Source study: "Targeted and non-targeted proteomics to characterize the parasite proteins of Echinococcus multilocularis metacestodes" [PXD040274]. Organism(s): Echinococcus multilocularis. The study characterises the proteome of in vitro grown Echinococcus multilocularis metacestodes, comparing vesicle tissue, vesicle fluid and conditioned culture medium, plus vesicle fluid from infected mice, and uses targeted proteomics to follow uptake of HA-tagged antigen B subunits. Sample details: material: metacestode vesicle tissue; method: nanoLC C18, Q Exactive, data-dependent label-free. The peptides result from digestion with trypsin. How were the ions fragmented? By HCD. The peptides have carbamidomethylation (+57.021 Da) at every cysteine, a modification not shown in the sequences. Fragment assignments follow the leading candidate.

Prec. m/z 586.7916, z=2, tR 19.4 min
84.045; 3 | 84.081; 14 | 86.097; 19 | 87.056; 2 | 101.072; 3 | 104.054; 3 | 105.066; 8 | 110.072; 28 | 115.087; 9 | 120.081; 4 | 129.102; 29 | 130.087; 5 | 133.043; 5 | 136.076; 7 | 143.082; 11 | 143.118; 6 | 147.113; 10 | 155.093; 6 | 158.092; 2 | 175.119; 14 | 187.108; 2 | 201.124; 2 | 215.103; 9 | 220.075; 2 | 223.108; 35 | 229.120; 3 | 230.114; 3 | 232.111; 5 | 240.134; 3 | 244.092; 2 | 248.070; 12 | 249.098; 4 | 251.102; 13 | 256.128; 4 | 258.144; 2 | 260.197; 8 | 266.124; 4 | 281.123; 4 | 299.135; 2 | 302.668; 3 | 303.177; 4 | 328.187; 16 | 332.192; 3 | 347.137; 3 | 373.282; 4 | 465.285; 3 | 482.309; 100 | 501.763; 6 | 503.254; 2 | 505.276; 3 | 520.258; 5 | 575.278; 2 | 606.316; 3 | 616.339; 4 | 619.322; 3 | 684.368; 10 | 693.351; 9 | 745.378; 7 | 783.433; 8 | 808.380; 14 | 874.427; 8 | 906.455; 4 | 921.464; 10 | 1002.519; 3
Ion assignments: 175.119 [y1 +R]; 482.309 [y4 +PPI]; 684.368 [y6 +SD]; 783.433 [y7 +V]; 143.082 [b2 +AA]; 230.114 [b3 +S]; 158.092 [y1-NH3]; 465.285 [y4-NH3]; 115.087 [a2]; 347.137 [int. SCV]; 86.097 [immonium L/I]; 133.043 [immonium C(cam)]
Rank 1: AASCVSDPPIR
Estimated probability: 99%
Modified residues: only the fixed ones | Error: +2.6 ppm | Explained intensity: 34% | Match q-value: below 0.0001 | Organism: Echinococcus multilocularis | Measured neutral mass: 1171.569 Da | Stretches of unproven order: S6-D7, P8-I10